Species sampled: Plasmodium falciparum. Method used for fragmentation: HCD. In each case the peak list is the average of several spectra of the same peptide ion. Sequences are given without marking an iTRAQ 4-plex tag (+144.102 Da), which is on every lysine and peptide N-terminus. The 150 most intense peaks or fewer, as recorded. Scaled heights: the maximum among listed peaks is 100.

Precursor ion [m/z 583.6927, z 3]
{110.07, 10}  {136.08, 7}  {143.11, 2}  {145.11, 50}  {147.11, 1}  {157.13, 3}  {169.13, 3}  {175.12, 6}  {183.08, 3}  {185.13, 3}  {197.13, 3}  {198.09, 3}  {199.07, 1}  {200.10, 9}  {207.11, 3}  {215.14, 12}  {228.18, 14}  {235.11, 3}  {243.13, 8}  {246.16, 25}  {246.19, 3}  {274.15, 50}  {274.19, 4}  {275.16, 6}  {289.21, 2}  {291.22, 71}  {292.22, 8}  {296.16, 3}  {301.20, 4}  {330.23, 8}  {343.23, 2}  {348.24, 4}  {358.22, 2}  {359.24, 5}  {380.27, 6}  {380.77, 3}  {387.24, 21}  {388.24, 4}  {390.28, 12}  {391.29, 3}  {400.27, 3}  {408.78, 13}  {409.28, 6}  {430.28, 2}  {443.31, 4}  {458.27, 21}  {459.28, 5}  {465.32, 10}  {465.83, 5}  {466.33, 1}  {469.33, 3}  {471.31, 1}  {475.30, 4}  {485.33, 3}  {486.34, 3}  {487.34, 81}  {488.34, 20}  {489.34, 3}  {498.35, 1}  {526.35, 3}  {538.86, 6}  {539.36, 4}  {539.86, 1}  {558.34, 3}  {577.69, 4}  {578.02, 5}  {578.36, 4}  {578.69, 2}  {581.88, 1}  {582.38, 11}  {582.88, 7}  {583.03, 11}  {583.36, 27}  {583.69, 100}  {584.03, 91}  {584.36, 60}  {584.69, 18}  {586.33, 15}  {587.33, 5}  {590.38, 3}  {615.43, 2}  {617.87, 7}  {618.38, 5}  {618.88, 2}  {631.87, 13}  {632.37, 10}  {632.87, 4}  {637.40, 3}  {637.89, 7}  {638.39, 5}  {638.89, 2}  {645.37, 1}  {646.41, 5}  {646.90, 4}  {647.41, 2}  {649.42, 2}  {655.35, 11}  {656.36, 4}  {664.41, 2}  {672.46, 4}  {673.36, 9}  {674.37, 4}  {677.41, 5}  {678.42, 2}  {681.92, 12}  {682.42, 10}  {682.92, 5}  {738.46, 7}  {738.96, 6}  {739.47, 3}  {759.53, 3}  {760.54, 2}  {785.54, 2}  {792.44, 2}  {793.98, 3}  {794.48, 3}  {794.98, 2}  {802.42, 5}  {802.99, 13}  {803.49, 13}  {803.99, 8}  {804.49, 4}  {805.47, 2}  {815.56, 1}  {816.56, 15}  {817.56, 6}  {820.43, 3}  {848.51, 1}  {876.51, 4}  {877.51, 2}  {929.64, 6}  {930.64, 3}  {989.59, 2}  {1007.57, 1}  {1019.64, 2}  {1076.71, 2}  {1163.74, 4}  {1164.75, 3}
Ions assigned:
ion	m/z
y1 +K	291.22
y2 +V	390.28
y3 +P	487.34
y4 +K	759.53
y4 2+	380.27
y5 +G	816.56
y5 2+	408.78
y6 +L	929.64
y6 2+	465.32
y7 +F	1076.71
y7 2+	538.86
y8 +S	1163.74
y9 2+ +Q	646.41
y10 2+ +A	681.92
y11 2+ +I	738.46
b1 +E	274.15
b2 +I	387.24
b3 +A	458.27
b4 +Q	586.33
b5 +S	673.36
b6 +F	820.43
b9 2+ +LGK	631.87
y1-NH3	274.19
y3-H2O	469.33
y5-NH3 2+	400.27
y9-H2O 2+	637.40
y9-NH3 2+	637.89
b5-H2O	655.35
b6-H2O	802.42
a1	246.16
a2	359.24
a3	430.28
a4	558.34
a5	645.37
a6	792.44
parent-H2O 3+	577.69
parent-NH3 3+	578.02
parent 3+	583.69
int. IA-CO	157.13
int. PV-CO	169.13
int. IA	185.13
int. PV	197.13
int. AQ	200.10
int. SF-CO	207.11
int. SF	235.11
int. GK	330.23
int. LGK	443.31
int. GKPV	526.35
int. FLGK	590.38
cleaved tag	145.11
b1 M+1	275.16
y1 M+1	292.22
y4 2+ M+1	380.77
b2 M+1	388.24
y2 M+1	391.29
y5 2+ M+1	409.28
b3 M+1	459.28
y6 2+ M+1	465.83
y6 2+ M+2	466.33
y3 M+1	488.34
y3 M+2	489.34
y7 2+ M+1	539.36
y7 2+ M+2	539.86
parent-NH3 3+ M+1	578.36
parent-NH3 3+ M+2	578.69
parent 3+ M+1	584.03
parent 3+ M+2	584.36
parent 3+ M+3	584.69
b4 M+1	587.33
b9 2+ M+1	632.37
b9 2+ M+2	632.87
y9-NH3 2+ M+1	638.39
y9-NH3 2+ M+2	638.89
y9 2+ M+1	646.90
y9 2+ M+2	647.41
b5-H2O M+1	656.36
b5 M+1	674.37
y10 2+ M+1	682.42
y10 2+ M+2	682.92
y11 2+ M+1	738.96
y11 2+ M+2	739.47
y4 M+1	760.54
y5 M+1	817.56
y6 M+1	930.64
y8 M+1	1164.75
Match: EIAQSFLGKPVK
How sure: 0.99
Theoretical neutral mass: 1748.0562 Da | Share of listed intensity explained: 80% | Bonds covered: 11 of 11 | Order not fixed by the main ion series: none